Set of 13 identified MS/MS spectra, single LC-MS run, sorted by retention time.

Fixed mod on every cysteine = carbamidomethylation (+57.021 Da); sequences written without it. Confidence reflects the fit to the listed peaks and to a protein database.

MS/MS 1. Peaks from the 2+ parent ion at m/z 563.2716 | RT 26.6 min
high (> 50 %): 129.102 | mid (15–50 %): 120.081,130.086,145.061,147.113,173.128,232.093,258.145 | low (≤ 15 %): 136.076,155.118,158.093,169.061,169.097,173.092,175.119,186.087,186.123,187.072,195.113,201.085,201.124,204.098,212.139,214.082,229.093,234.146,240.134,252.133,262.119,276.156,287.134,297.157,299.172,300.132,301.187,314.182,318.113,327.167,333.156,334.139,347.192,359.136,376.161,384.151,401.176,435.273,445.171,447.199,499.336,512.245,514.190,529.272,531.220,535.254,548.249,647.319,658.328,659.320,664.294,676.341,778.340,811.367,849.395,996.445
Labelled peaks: 120.081 is immonium F | 129.102 is y1-H2O | 130.086 is y1-NH3 | 147.113 is y1 | 169.097 is b2-NH3 | 186.123 is b2 | 258.145 is y2-H2O | 276.156 is y2 | 287.134 is b5-NH3(2+) | 297.157 is b3-NH3 | 314.182 is b3 | 318.113 is internal-EGM | 333.156 is internal-GQF | 334.139 is internal-FEG | 347.192 is y3 | 535.254 is y5 | 647.319 is b6 | 664.294 is y6 | 811.367 is y7 | 849.395 is b8 | 996.445 is y9
Proposed peptides: {"KGQFEGMAEK with an M+1 precursor": 0.90}
Calculated monoisotopic mass: 1123.5332 Da
Bonds covered: 9 of 9
From protein: glutamate formimidoyltransferase (TDE_0296, Q73QZ7)
Measured neutral mass: 1124.529 Da (M+1 peak)

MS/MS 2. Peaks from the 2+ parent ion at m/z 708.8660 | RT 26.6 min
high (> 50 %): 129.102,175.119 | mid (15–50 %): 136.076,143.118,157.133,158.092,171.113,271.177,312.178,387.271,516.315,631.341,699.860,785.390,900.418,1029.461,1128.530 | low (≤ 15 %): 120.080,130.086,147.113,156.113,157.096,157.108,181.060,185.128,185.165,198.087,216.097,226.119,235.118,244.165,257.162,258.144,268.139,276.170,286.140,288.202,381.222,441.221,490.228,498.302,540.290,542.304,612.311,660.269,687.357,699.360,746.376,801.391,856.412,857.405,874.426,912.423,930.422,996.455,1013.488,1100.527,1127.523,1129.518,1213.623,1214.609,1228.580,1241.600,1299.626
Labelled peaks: 143.118 is a2 | 157.108 is y1-H2O | 158.092 is y1-NH3 | 171.113 is b2 | 175.119 is y1 | 198.087 is internal-SQ-H2O | 216.097 is internal-SQ | 258.144 is b3 | 271.177 is y2-NH3 | 288.202 is y2 | 387.271 is y3 | 498.302 is y4-H2O | 516.315 is y4 | 542.304 is b5 | 631.341 is y5 | 699.360 is prec-H2O(2+) | 699.860 is prec-H2O(2+) 13C | 785.390 is b7 | 856.412 is y7-H2O | 857.405 is y7-NH3 | 874.426 is y7 | 900.418 is b8 | 1029.461 is b9 | 1100.527 is a10 | 1128.530 is b10 | 1228.580 is y10-NH3 | 1299.626 is y11-NH3
Proposed peptides: {"VASQRQDDEVLR with an M+1 precursor": 0.99}
Calculated monoisotopic mass: 1414.7165 Da
Bonds covered: 8 of 11
From protein: VWFA domain-containing protein (TDE_2694, Q73J82)
Measured neutral mass: 1415.717 Da (M+1 peak)

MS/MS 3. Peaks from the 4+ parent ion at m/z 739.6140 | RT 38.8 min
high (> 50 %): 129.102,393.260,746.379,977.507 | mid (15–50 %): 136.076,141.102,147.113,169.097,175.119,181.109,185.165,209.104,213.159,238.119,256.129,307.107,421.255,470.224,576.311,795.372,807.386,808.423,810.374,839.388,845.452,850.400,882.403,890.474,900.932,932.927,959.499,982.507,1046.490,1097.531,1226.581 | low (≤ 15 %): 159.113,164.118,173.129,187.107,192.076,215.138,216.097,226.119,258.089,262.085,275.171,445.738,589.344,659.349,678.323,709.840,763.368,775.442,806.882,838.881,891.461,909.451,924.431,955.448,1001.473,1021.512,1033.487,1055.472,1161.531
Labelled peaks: 175.119 is y1 | 185.165 is a2 | 213.159 is b2 | 238.119 is internal-PAS-H2O | 256.129 is internal-PAS | 393.260 is a4 | 421.255 is b4 | 445.738 is b9(2+) | 470.224 is internal-PASVD | 576.311 is y6 | 589.344 is b6 | 659.349 is y7-CH4SO | 709.840 is y13(2+) | 746.379 is y8-CH4SO | 763.368 is y15-CH4SO(2+) | 775.442 is b8 | 795.372 is y15(2+) | 806.882 is y16-CH4SO(2+) | 807.386 is y16-CH4SO(2+) 13C | 810.374 is y8 | 838.881 is y16(2+) | 839.388 is y16(2+) 13C | 845.452 is y9-CH4SO | 850.400 is y17-CH4SO(2+) | 882.403 is y17(2+) | 890.474 is b9 | 900.932 is y18-CH4SO(2+) | 909.451 is y9 | 932.927 is y18(2+) | 959.499 is b10-H2O | 977.507 is b10 | 982.507 is y10-CH4SO | 1097.531 is y11-CH4SO | 1161.531 is y11 | 1226.581 is y12-CH4SO
Proposed peptides: {"VLAHPASVDSITSSGNKEDHVSM(+15.99)GTTAAR with an M+1 precursor": 0.99}
Calculated monoisotopic mass: 2953.4200 Da
Bonds covered: 16 of 28
From protein: Histidine ammonia-lyase (hutH, Q73Q56)
Measured neutral mass: 2954.427 Da (M+1 peak)

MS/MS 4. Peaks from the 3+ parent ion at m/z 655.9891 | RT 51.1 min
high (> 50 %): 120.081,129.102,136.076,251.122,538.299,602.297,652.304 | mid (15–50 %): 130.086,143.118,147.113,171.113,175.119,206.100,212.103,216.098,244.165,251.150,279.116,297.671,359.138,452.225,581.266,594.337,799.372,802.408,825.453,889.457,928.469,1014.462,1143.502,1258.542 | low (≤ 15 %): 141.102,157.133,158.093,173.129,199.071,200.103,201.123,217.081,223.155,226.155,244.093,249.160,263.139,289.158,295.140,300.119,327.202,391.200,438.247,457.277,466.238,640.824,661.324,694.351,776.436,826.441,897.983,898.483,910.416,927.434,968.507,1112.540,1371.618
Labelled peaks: 120.081 is immonium F | 136.076 is immonium Y | 158.093 is y1-NH3 | 175.119 is y1 | 216.098 is internal-GGT | 289.158 is b6-NH3(2+) | 297.671 is b6(2+) | 452.225 is y3 | 457.277 is b5 | 581.266 is y4 | 594.337 is b6 | 652.304 is y5 | 799.372 is y6 | 927.434 is y7 | 1014.462 is y8 | 1143.502 is y9 | 1258.542 is y10 | 1371.618 is y11
Proposed peptides: {"KGGTLHLN(+0.98)ESQFAENYR with an M+1 precursor": 0.90}
Calculated monoisotopic mass: 1963.9388 Da
Bonds covered: 11 of 16
From protein: Oligopeptide/dipeptide ABC transporter, periplasmic peptide-binding protein, putative (TDE_0985, Q73P15)
Measured neutral mass: 1964.945 Da (M+1 peak)

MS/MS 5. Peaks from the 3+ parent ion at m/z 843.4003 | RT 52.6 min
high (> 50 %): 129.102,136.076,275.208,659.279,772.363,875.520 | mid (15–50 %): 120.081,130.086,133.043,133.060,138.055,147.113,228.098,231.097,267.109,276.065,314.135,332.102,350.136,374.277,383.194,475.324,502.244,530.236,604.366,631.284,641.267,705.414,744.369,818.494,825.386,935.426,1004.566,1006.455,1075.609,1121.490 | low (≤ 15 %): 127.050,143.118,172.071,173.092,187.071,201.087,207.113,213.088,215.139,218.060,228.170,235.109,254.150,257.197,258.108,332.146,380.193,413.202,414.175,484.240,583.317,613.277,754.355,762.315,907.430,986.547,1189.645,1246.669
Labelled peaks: 120.081 is immonium F | 127.050 is b2-H2O | 129.102 is y1-H2O | 130.086 is y1-NH3 | 133.043 is immonium C(cam) | 136.076 is immonium Y | 147.113 is y1 | 172.071 is internal-GN | 173.092 is internal-AE-CO | 187.071 is internal-AD | 201.087 is internal-AE | 207.113 is internal-YA-CO | 213.088 is internal-TE-H2O | 215.139 is internal-LT | 218.060 is internal-CG | 228.098 is b3-H2O | 228.170 is internal-VK | 231.097 is internal-TE | 235.109 is internal-YA | 257.197 is y2-H2O | 258.108 is internal-AEG | 267.109 is internal-HE | 275.208 is y2 | 276.065 is internal-DC | 314.135 is internal-TET-H2O | 332.102 is internal-CGN | 332.146 is internal-TET | 350.136 is internal-YAD | 374.277 is y3 | 380.193 is internal-HEI | 414.175 is internal-FHE | 475.324 is y4 | 502.244 is a5 | 530.236 is b5 | 604.366 is y5 | 631.284 is a6 | 641.267 is b11(2+) | 659.279 is b6 | 705.414 is y6 | 744.369 is a7 | 754.355 is b7-H2O | 762.315 is b14(2+) | 772.363 is b7 | 818.494 is y7 | 875.520 is y8 | 907.430 is a8 | 935.426 is b8 | 986.547 is y9-H2O | 1004.566 is y9 | 1006.455 is b9 | 1075.609 is y10 | 1121.490 is b10 | 1189.645 is y11 | 1246.669 is y12
Proposed peptides: {"GSTFHEIYADCGNAEGLTETVKK with an M+1 precursor": 0.99}
Calculated monoisotopic mass: 2526.1697 Da
Bonds covered: 18 of 22
From protein: 3-oxoacyl-[acyl-carrier-protein] reductase (fabG, Q73Q46)
Measured neutral mass: 2527.179 Da (M+1 peak)

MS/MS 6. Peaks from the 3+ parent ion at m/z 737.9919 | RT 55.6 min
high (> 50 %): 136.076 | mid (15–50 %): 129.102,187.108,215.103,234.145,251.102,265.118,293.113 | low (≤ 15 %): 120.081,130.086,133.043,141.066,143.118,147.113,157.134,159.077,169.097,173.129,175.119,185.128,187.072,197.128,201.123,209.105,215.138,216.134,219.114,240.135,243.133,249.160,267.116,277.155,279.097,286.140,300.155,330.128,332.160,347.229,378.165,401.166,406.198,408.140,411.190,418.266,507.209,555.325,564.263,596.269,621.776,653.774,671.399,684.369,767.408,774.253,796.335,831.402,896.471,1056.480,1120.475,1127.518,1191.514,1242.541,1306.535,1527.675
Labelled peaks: 129.102 is y1-H2O | 130.086 is y1-NH3 | 133.043 is immonium C(cam) | 136.076 is immonium Y | 147.113 is y1 | 157.134 is internal-IA-CO | 159.077 is internal-AD-CO | 185.128 is internal-IA | 187.072 is internal-AD | 187.108 is a2 | 201.123 is y4-NH3(2+) | 209.105 is internal-HA | 215.103 is b2 | 215.138 is internal-EI-CO | 216.134 is y2-H2O | 234.145 is y2 | 243.133 is internal-EI | 251.102 is internal-DY-CO | 265.118 is internal-YE-CO | 279.097 is internal-DY | 286.140 is internal-ADV | 293.113 is internal-YE | 300.155 is internal-IAD | 330.128 is internal-DVD | 347.229 is y3 | 378.165 is b3 | 401.166 is internal-ADVD | 406.198 is internal-YEI | 408.140 is internal-DYE | 418.266 is y4 | 507.209 is b4 | 555.325 is y5 | 621.776 is y11-CH4SO(2+) | 653.774 is y11(2+) | 684.369 is y6 | 767.408 is y7-CH4SO | 796.335 is y14(2+) | 831.402 is y7 | 1056.480 is y9-CH4SO | 1120.475 is y9 | 1127.518 is y10-CH4SO | 1191.514 is y10 | 1242.541 is y11-CH4SO | 1306.535 is y11 | 1527.675 is y14-CH4SO
Proposed peptides: {"VDYEIADVDACEM(+15.99)EHAISK with an M+1 precursor": 0.99}
Calculated monoisotopic mass: 2209.9508 Da
Bonds covered: 14 of 18
From protein: Transcriptional regulator MntR (TDE_0114, Q73RH4)
Measured neutral mass: 2210.954 Da (M+1 peak)

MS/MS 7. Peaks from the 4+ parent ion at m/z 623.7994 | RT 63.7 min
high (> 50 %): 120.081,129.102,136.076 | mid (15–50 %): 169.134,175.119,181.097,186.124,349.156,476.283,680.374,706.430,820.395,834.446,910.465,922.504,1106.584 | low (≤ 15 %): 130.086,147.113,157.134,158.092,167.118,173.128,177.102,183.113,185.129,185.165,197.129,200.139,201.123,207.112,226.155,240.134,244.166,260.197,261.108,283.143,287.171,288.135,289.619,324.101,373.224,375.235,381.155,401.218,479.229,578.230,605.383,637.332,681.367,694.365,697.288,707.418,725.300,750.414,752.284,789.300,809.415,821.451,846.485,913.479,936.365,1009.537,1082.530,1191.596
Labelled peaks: 120.081 is immonium F | 136.076 is immonium Y | 158.092 is y1-NH3 | 175.119 is y1 | 287.171 is internal-TGK | 375.235 is y3 | 381.155 is internal-AGHD | 476.283 is y4 | 578.230 is b7-CH4SO | 680.374 is y6 | 725.300 is b8-CH4SO | 789.300 is b8 | 809.415 is y7 | 910.465 is y8 | 936.365 is b9 | 1009.537 is y9 | 1106.584 is y10
Proposed peptides: {"M(+15.99)GAGHDGFFYTGKPVTEGFTSIR with an M+1 precursor": 0.85}
Calculated monoisotopic mass: 2490.1638 Da
Bonds covered: 10 of 22
From protein: methylaspartate ammonia-lyase (TDE_2235, Q73KI3)
Measured neutral mass: 2491.168 Da (M+1 peak)

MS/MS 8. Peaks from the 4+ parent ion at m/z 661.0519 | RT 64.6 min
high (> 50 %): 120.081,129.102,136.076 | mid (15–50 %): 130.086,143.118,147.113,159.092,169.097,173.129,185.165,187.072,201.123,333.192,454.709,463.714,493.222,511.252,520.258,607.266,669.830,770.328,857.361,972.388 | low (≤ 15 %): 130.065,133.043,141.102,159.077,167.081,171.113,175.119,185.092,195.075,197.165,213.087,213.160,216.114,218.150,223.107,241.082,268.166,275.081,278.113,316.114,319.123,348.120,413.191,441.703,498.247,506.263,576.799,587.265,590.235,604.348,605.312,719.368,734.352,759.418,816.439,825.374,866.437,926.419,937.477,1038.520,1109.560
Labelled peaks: 129.102 is y1-H2O | 130.086 is y1-NH3 | 133.043 is immonium C(cam) | 136.076 is immonium Y | 143.118 is internal-LG-CO | 147.113 is y1 | 159.077 is internal-GE-CO | 159.092 is immonium W | 171.113 is internal-LG | 173.129 is internal-TV-CO | 187.072 is internal-GE | 201.123 is internal-TV | 275.081 is internal-NC | 278.113 is internal-YN | 316.114 is internal-GEE | 333.192 is y2 | 413.191 is b7(2+) | 454.709 is b8-H2O(2+) | 463.714 is b8(2+) | 493.222 is y3 | 511.252 is b9-H2O(2+) | 520.258 is b9(2+) | 576.799 is b10(2+) | 587.265 is b5 | 590.235 is y4-NH3 | 605.312 is b11(2+) | 607.266 is y4 | 669.830 is b12(2+) | 734.352 is b13(2+) | 770.328 is y5 | 825.374 is b7 | 857.361 is y6 | 926.419 is b8 | 972.388 is y7
Proposed peptides: {"KIDDDTHTLLGEETVDSYNCWK with an M+2 precursor": 0.90}
Calculated monoisotopic mass: 2638.1857 Da
Bonds covered: 15 of 21
From protein: Uncharacterized protein TP-0789 domain-containing protein (TDE_2703, Q73J73)
Measured neutral mass: 2640.178 Da (M+2 peak)

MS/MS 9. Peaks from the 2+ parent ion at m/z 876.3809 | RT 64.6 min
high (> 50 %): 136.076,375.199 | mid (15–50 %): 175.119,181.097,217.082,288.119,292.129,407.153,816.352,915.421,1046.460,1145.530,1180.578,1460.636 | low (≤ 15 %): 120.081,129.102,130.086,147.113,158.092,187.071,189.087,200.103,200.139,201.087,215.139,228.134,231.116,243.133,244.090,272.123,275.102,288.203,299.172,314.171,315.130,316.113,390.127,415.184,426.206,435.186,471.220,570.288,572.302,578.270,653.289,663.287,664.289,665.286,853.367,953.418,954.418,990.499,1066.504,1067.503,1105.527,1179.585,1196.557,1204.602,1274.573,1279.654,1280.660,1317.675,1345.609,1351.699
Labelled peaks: 136.076 is immonium Y | 158.092 is y1-NH3 | 175.119 is y1 | 187.071 is internal-DA | 201.087 is internal-AE | 231.116 is internal-VM | 244.090 is internal-QD | 275.102 is b2-NH3 | 292.129 is b2 | 315.130 is internal-QDA | 316.113 is internal-DAE | 375.199 is y3 | 390.127 is b3-NH3 | 407.153 is b3 | 415.184 is internal-DAEV | 653.289 is y5 | 816.352 is y6 | 915.421 is y7 | 1046.460 is y8 | 1145.530 is y9 | 1274.573 is y10 | 1345.609 is y11 | 1460.636 is y12
Proposed peptides: {"YQDAEVMVYYDGE(+14.02)R": 0.90}
Calculated monoisotopic mass: 1750.7509 Da
Error: -2.1 ppm
Bonds covered: 10 of 13
From protein: Uncharacterized protein (TDE_0843, Q73PF6)
Measured neutral mass: 1750.747 Da

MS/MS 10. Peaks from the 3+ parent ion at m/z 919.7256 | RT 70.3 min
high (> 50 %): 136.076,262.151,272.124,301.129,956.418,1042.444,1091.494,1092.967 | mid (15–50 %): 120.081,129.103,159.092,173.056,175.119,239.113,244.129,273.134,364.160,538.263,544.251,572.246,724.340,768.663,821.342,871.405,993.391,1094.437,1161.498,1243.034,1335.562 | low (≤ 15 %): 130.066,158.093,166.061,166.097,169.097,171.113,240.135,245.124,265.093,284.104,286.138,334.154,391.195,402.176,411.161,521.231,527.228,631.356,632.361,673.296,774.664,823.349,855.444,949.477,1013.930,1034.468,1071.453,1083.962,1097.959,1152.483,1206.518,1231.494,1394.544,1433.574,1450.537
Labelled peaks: 120.081 is immonium F | 136.076 is immonium Y | 158.093 is y1-NH3 | 159.092 is immonium W | 173.056 is b2 | 175.119 is y1 | 239.113 is internal-HT | 244.129 is a3 | 245.124 is y2-NH3 | 262.151 is y2 | 272.124 is b3 | 273.134 is internal-YH-CO | 301.129 is internal-YH | 334.154 is internal-FW | 391.195 is y3 | 402.176 is internal-YHT | 411.161 is internal-HTGD | 521.231 is y4-NH3 | 538.263 is y4 | 544.251 is a5 | 572.246 is b5 | 673.296 is b6 | 724.340 is y5 | 871.405 is y6 | 956.418 is y15(2+) | 1013.930 is y16(2+) | 1034.468 is y7 | 1042.444 is y17(2+) | 1083.962 is y18-H2O(2+) | 1091.494 is y8 | 1092.967 is y18(2+) | 1152.483 is y19-H2O(2+) | 1161.498 is y19(2+) | 1206.518 is y9 | 1243.034 is y20(2+) | 1335.562 is y10 | 1433.574 is y11-NH3
Proposed peptides: {"DGVYHTGDAAYRDEDGYFWFESR with an M+1 precursor": 0.99}
Calculated monoisotopic mass: 2755.1575 Da
Bonds covered: 17 of 22
From protein: AMP-binding protein (TDE_0040, Q73RP5)
Measured neutral mass: 2756.155 Da (M+1 peak)

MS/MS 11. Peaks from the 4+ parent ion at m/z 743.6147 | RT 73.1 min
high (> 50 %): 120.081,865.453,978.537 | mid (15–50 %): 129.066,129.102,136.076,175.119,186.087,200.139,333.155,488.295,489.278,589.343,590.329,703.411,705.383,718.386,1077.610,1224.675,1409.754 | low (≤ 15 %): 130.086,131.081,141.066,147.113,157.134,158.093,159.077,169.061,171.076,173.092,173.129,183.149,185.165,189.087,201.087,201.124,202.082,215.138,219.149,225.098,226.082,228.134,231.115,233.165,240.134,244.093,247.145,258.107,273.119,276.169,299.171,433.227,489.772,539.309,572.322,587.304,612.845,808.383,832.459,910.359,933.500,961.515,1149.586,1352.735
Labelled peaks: 120.081 is immonium F | 129.066 is b2 | 131.081 is internal-SA-CO | 141.066 is internal-SA-H2O | 158.093 is y1-NH3 | 159.077 is internal-SA | 171.076 is internal-TS-H2O | 173.092 is internal-AE-CO | 175.119 is y1 | 186.087 is internal-AN | 189.087 is internal-TS | 200.139 is internal-NI-CO | 201.087 is internal-AE | 202.082 is internal-NS | 219.149 is internal-FV-CO | 225.098 is internal-SH | 226.082 is internal-EN-H2O | 228.134 is internal-NI | 240.134 is y6(3+) | 244.093 is internal-EN | 247.145 is internal-FV | 258.107 is b3 | 273.119 is internal-NSA | 299.171 is internal-ANI | 333.155 is internal-GQF | 433.227 is y7(2+) | 488.295 is y4 | 489.772 is y8(2+) | 539.309 is y9(2+) | 572.322 is y5-NH3 | 589.343 is y5 | 612.845 is y10(2+) | 705.383 is y12(2+) | 718.386 is y6 | 865.453 is y7 | 910.359 is b10-H2O | 961.515 is y8-NH3 | 978.537 is y8 | 1077.610 is y9 | 1224.675 is y10 | 1352.735 is y11 | 1409.754 is y12
Proposed peptides: {"GAENSASHSSFTSANIGQFVLFETGQKR with an M+1 precursor": 0.90}
Calculated monoisotopic mass: 2969.4268 Da
Bonds covered: 12 of 27
From protein: Uncharacterized protein (TDE_2708, Q73J68)
Measured neutral mass: 2970.430 Da (M+1 peak)

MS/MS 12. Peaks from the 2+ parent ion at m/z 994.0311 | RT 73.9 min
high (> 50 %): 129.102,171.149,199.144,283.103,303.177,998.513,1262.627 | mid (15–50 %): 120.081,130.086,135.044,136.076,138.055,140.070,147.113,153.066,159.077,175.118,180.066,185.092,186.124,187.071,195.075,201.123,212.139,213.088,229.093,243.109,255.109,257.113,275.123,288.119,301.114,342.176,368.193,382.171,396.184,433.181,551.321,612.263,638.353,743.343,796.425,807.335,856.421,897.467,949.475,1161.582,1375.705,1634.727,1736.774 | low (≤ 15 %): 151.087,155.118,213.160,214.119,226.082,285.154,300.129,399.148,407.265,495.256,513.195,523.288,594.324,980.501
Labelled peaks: 120.081 is immonium F | 129.102 is y1-H2O | 130.086 is y1-NH3 | 136.076 is immonium Y | 147.113 is y1 | 171.149 is a2 | 199.144 is b2 | 229.093 is internal-GNG | 243.109 is internal-NGA | 285.154 is internal-LGN | 300.129 is internal-GNGA | 342.176 is internal-LGNG | 407.265 is y3 | 523.288 is b6-NH3 | 551.321 is y5 | 594.324 is b7-NH3 | 638.353 is y6 | 796.425 is y8 | 897.467 is y9 | 980.501 is y10-H2O | 998.513 is y10 | 1161.582 is y11 | 1262.627 is y12 | 1375.705 is y13
Proposed peptides: {"VVLGNGAITYTTGTSGSFLK with an M+1 precursor": 0.95}
Calculated monoisotopic mass: 1985.0470 Da
Bonds covered: 11 of 19
From protein: Leucine Rich Repeat domain protein (TDE_1660, Q73M50)
Measured neutral mass: 1986.048 Da (M+1 peak)

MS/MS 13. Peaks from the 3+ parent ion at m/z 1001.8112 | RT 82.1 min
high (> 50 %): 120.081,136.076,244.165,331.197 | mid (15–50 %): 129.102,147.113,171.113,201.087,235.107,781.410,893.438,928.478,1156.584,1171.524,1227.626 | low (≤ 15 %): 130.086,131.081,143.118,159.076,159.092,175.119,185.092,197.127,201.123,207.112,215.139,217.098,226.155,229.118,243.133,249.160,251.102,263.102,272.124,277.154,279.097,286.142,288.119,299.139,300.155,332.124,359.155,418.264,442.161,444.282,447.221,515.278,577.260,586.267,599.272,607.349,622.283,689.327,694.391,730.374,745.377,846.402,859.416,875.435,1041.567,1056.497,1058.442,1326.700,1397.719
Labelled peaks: 120.081 is immonium F | 129.102 is y1-H2O | 130.086 is y1-NH3 | 131.081 is internal-GT-CO | 136.076 is immonium Y | 143.118 is a2 | 147.113 is y1 | 159.076 is internal-GT | 171.113 is b2 | 185.092 is internal-SP | 201.087 is internal-AE | 201.123 is internal-LS | 207.112 is internal-AY-CO | 226.155 is y2-H2O | 229.118 is internal-DL | 235.107 is internal-AY | 244.165 is y2 | 249.160 is internal-YL-CO | 251.102 is internal-SY | 263.102 is internal-DF | 272.124 is internal-AEA | 277.154 is internal-YL | 279.097 is internal-YD | 286.142 is internal-VAD | 288.119 is internal-SAE | 300.155 is internal-EAV | 331.197 is y3 | 359.155 is internal-SAEA | 442.161 is internal-YYD | 444.282 is y4 | 447.221 is b9(2+) | 515.278 is b5 | 577.260 is b11-H2O(2+) | 586.267 is b11(2+) | 607.349 is y5 | 730.374 is b8 | 781.410 is y7 | 893.438 is b9 | 928.478 is y8 | 1041.567 is y9 | 1056.497 is b10 | 1156.584 is y10 | 1171.524 is b11 | 1227.626 is y11 | 1326.700 is y12
Proposed peptides: {"IGTKDGSAYYDFSAEAVADLFSSYLSPK with an M+1 precursor": 0.90}
Calculated monoisotopic mass: 3001.4233 Da
Bonds covered: 17 of 27
From protein: V-type ATP synthase subunit E (atpE, Q73MX5)
Measured neutral mass: 3002.412 Da (M+1 peak)

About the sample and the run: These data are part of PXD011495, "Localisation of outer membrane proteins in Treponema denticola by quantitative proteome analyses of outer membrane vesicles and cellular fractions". In terms of species, the sample is from Treponema denticola ATCC 35405. Digest: trypsin. The measurements were made on Q Exactive.